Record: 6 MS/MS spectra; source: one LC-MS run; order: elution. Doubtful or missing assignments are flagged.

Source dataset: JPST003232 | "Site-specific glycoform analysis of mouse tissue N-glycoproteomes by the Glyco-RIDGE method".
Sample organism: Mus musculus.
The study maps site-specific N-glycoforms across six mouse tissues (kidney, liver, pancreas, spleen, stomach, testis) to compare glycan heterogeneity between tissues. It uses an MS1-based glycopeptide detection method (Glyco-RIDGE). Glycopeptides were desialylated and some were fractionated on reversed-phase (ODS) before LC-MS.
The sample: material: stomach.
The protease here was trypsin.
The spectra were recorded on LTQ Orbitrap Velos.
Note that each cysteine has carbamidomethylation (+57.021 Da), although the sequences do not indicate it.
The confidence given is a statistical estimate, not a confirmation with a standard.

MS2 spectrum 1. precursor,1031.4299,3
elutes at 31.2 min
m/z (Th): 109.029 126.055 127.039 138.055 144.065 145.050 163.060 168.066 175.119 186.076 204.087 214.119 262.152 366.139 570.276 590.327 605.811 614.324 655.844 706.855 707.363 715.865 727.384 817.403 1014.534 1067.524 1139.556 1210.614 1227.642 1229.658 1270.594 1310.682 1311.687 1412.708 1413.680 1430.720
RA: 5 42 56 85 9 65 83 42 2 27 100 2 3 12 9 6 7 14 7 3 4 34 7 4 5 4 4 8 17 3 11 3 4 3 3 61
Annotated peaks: 175.119 is y1 +R, 262.152 is y2 +S, 590.327 is y5 +SQI, 727.384 is y6 +H, 1014.534 is y9 +SSL, 214.119 is b2 +VN, 138.055 is HexNAc fragment oxonium, 144.065 is HexNAc fragment oxonium, 168.066 is HexNAc-2H2O oxonium, 186.076 is HexNAc-H2O oxonium, 204.087 is HexNAc oxonium, 366.139 is HexHexNAc oxonium, 614.324 is Y0++, 715.865 is Y1++, 817.403 is Y2++, 1227.642 is Y0, 1430.720 is Y1
Sequences that fit:
1. VN[+1864.6342]SSLHSQISR: probable
Mass error: -1.0 ppm
Residues whose order the peaks leave open: V1-N2, S3-L5, S7-I9

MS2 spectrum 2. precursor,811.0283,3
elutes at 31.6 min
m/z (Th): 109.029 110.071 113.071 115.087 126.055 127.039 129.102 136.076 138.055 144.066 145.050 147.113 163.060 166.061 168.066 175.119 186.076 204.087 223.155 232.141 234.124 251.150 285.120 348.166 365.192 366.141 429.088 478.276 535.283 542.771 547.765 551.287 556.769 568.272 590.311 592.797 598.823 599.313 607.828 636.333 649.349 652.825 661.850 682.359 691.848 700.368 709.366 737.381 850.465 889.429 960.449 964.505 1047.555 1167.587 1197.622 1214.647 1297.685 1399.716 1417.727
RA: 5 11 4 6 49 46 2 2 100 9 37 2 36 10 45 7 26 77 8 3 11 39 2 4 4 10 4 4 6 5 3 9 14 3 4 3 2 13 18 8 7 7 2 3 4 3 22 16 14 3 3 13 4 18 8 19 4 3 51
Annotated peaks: 175.119 is y1 +R, 535.283 is y5, 636.333 is y6 +T, 850.465 is y8 +LT, 964.505 is y9 +N, 551.287 is y10++ +H, 251.150 is b2 +LH, 365.192 is b3 +N, 478.276 is b4 +L, 542.771 is y10-NH3++, 348.166 is b3-NH3, 223.155 is a2, 138.055 is HexNAc fragment oxonium, 144.066 is HexNAc fragment oxonium, 168.066 is HexNAc-2H2O oxonium, 186.076 is HexNAc-H2O oxonium, 204.087 is HexNAc oxonium, 366.141 is HexHexNAc oxonium, 607.828 is Y0++, 709.366 is Y1++, 1214.647 is Y0, 1417.727 is Y1, 110.071 is imm H
Sequences that fit:
1. LHN[+1216.4229]LTTGTTTR: probable
Mass error: -0.5 ppm
Residues whose order the peaks leave open: G7-T10

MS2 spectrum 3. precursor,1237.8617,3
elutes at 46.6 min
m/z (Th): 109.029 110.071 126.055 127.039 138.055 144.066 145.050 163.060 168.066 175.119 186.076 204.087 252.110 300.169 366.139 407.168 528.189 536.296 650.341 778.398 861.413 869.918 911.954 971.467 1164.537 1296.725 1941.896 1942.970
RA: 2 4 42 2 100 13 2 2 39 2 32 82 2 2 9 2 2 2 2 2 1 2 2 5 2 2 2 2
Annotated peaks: 175.119 is y1 +R, 300.169 is b2 +LW, 536.296 is b4 +VH, 650.341 is b5 +N, 778.398 is b7 +GA, 138.055 is HexNAc fragment oxonium, 144.066 is HexNAc fragment oxonium, 168.066 is HexNAc-2H2O oxonium, 186.076 is HexNAc-H2O oxonium, 204.087 is HexNAc oxonium, 366.139 is HexHexNAc oxonium, 528.189 is Hex2HexNAc oxonium, 869.918 is Y0++, 971.467 is Y1++, 252.110 is int(HN), 110.071 is imm H
Sequences that fit:
1. LWVHNGAPVNASASCR plus an N-glycan near 1972 Da; its composition is open, taking the precursor as the M+1 isotope peak: probable

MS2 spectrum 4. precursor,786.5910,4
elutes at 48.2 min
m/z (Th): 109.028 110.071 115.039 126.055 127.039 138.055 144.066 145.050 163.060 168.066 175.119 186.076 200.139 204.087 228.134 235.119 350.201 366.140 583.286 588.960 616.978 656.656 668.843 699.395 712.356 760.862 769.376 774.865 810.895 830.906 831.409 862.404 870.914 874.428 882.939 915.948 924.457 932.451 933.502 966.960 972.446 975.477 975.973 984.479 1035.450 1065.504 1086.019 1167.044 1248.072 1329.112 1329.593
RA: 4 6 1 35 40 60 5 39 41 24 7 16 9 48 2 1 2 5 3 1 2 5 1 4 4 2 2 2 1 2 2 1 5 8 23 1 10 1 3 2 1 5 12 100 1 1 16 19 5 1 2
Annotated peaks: 175.119 is y1 +R, 699.395 is y6, 350.201 is y6++, 933.502 is y8 +PH, 668.843 is y11++ +SCR, 712.356 is y12++ +S, 769.376 is y13++ +N, 228.134 is b2 +NI, 760.862 is y13-NH3++, 200.139 is a2, 138.055 is HexNAc fragment oxonium, 144.066 is HexNAc fragment oxonium, 168.066 is HexNAc-2H2O oxonium, 186.076 is HexNAc-H2O oxonium, 204.087 is HexNAc oxonium, 366.140 is HexHexNAc oxonium, 588.960 is Y0+++, 656.656 is Y1+++, 882.939 is Y0++, 984.479 is Y1++, 1086.019 is Y2++, 1167.044 is Y3++, 1248.072 is Y4++, 235.119 is int(PH), 110.071 is imm H
Sequences that fit:
1. NIN[+1378.4757]SSCRPHPGAWLR: probable
Mass error: -1.5 ppm
Residues whose order the peaks leave open: N1-I2, S5-R7, P8-H9, P10-L14

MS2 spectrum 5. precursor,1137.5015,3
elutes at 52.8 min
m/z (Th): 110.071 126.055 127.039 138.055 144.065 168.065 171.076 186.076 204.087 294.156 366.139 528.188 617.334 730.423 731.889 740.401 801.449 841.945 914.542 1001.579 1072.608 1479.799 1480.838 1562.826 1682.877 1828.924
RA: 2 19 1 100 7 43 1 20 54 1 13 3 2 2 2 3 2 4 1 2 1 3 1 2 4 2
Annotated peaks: 617.334 is y6, 730.423 is y7 +L, 801.449 is y8 +A, 914.542 is y9 +L, 1001.579 is y10 +S, 1072.608 is y11 +A, 294.156 is b3 +GVH, 138.055 is HexNAc fragment oxonium, 144.065 is HexNAc fragment oxonium, 168.065 is HexNAc-2H2O oxonium, 186.076 is HexNAc-H2O oxonium, 204.087 is HexNAc oxonium, 366.139 is HexHexNAc oxonium, 528.188 is Hex2HexNAc oxonium, 740.401 is Y0++, 841.945 is Y1++, 1479.799 is Y0, 1682.877 is Y1, 1828.924 is Y1+Fuc, 110.071 is imm H
Sequences that fit:
1. GVHN[+1930.6923]ASLALSANIGR: probable
Mass error: -1.5 ppm
Residues whose order the peaks leave open: G1-H3, S10-R15

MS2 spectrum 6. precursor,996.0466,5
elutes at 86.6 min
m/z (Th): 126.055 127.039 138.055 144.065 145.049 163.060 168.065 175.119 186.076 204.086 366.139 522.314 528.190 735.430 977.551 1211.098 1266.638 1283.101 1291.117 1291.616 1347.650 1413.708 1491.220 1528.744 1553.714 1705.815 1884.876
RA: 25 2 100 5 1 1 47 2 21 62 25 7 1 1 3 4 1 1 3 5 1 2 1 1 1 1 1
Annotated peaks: nothing assigned
Sequences that fit: none found